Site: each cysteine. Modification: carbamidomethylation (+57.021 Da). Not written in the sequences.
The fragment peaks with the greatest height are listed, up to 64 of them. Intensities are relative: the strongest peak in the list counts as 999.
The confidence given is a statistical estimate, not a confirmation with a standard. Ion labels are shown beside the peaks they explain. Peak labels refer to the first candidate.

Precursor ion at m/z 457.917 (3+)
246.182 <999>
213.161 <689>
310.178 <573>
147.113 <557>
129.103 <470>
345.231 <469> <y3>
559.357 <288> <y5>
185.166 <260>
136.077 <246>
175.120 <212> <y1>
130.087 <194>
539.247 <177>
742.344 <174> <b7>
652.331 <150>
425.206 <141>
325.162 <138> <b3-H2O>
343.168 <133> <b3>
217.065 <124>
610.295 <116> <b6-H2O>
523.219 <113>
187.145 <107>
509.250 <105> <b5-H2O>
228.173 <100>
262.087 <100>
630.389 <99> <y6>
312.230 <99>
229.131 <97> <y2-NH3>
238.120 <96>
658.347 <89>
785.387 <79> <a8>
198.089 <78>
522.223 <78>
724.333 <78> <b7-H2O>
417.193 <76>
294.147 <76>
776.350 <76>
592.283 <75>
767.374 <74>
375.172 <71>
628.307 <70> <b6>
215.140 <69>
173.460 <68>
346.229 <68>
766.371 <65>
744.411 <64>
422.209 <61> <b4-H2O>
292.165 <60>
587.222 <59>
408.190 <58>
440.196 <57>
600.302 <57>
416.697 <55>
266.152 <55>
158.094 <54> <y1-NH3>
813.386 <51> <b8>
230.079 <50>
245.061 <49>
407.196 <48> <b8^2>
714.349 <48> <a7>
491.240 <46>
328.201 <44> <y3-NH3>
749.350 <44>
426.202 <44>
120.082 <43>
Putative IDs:
#1 EGRPSTNATLVAR, probability 0.99
Modifications: none | Monoisotopic mass: 1370.7266 Da | Share of listed intensity explained: 26% | Bonds covered: 6 of 12 | Protein match: Polyribonucleotide nucleotidyltransferase (pnp, Q8RIA1) | Residues: 85-97 | Taxon: Fusobacterium nucleatum | Neutral mass: 1370.729 Da | Order not fixed by the main ion series: E1-R3, P4-T6, T9-L10, V11-A12

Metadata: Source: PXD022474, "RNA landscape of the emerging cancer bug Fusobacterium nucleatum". Sample from Fusobacterium nucleatum subsp. nucleatum ATCC 23726. Sample details: strain: ATCC 23726. The digest was prepared with trypsin. Instrument and fragmentation method: Orbitrap Fusion, HCD.